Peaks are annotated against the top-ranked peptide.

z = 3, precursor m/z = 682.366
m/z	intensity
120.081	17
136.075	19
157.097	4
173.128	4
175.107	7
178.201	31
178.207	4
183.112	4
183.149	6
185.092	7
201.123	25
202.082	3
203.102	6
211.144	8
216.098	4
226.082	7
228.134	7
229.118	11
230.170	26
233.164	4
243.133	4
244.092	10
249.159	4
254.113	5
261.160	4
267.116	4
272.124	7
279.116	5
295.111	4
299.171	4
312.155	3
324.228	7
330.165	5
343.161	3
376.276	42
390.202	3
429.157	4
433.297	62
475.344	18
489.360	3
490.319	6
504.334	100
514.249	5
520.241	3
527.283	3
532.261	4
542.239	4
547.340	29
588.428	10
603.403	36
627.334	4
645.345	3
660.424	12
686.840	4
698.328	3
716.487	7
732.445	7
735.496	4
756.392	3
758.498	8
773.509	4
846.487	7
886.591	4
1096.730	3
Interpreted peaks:
* 376.276 = y1 +K[+229.1629]
* 433.297 = y2 +G
* 504.334 = y3 +A
* 603.403 = y4 +V
* 732.445 = y5 +E
* 846.487 = y6 +N
* 203.102 = b2 +TT
* 532.261 = b5 +SLE
* 645.345 = b6 +L
* 185.092 = b2-H2O
* 272.124 = b3-H2O
* 514.249 = b5-H2O
* 175.107 = a2
* 173.128 = int SL-CO
* 183.112 = int SL-H2O
* 201.123 = int SL
* 216.098 = int NE-CO
* 226.082 = int NE-H2O
* 228.134 = int LN
* 229.118 = int EV
* 233.164 = int LF-CO
* 243.133 = int LE
* 244.092 = int NE
* 261.160 = int LF
* 267.116 = int MY-CO
* 279.116 = int FM
* 295.111 = int MY
* 312.155 = int SLE-H2O
* 330.165 = int SLE
* 343.161 = int NEV
* 390.202 = int ELF
* 520.241 = int YLNE
* 120.081 = imm. F
* 136.075 = imm. Y
* 230.170 = tag ion
Sequences that fit:
1) TTSLELFMYLNEVAGK[+229.1629] 0.99
PTMs: a TMT 6/10/11-plex tag on K16 | Elemental formula: C90[13C]4H150N19[15N]O28S | Calculated mass: 2044.0754 Da | Share of listed intensity explained: 69% | Cleavages seen: 9 of 15 | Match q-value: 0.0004 | Residues the ladder does not order: S3-E5, F7-L10

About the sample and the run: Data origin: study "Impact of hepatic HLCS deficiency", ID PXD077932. The sample analysed here came from Mus musculus. The sample: run type: fraction series; material: liver; genotype: Hlcs floxed; time: 24 h fasted; tmt mix: eGFP-injected control and iCre-injected Hlcs liver knockout; fraction: 8. Proteins were proteolysed with trypsin. For these measurements the instrument was Orbitrap Fusion Lumos and fragmentation was done by HCD.